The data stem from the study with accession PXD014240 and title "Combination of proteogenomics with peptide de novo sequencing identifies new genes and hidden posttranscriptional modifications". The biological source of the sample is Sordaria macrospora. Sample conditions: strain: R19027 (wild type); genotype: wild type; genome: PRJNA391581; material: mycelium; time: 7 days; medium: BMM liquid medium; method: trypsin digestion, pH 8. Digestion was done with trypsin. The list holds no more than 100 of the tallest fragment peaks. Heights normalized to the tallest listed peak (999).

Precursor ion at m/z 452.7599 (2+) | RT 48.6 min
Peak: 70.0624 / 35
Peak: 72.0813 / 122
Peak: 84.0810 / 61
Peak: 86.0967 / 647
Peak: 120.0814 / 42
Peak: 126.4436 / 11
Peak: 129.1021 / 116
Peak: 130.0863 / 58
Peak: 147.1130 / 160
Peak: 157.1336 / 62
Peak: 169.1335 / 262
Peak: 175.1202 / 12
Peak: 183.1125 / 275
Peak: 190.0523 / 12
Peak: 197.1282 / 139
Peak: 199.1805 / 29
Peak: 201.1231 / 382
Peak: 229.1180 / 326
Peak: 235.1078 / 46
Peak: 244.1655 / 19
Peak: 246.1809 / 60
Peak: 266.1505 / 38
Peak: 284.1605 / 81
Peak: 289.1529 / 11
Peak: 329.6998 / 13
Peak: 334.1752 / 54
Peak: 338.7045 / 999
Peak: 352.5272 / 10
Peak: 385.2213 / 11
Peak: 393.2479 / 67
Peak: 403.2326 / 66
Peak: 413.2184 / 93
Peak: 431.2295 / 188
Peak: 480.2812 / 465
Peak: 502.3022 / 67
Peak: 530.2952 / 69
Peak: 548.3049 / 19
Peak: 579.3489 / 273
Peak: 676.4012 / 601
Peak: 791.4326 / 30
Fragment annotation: 147.1130 [y1 +K] | 246.1809 [y2 +V] | 393.2479 [y3 +F] | 480.2812 [y4 +S] | 579.3489 [y5 +V] | 676.4012 [y6 +P] | 338.7045 [y6^2] | 791.4326 [y7 +D] | 229.1180 [b2 +LD] | 129.1021 [y1-18] | 130.0863 [y1-17] | 329.6998 [y6-18^2] | 201.1231 [a2] | 169.1335 [internal PV-28] | 197.1282 [internal PV] | 235.1078 [internal SF] | 266.1505 [internal PVS-18] | 284.1605 [internal PVS] | 334.1752 [internal VSF] | 431.2295 [internal PVSF] | 530.2952 [internal PVSFV] | 72.0813 [immonium V] | 84.0810 [immonium K-17] | 86.0967 [immonium L/I] | 120.0814 [immonium F]
Interpretation: LDPVSFVK (confidence 0.99)
PTMs: none; Chemical formula: C43H69N9O12; Intensity explained: 88%; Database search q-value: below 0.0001; Neutral mass: 903.505 Da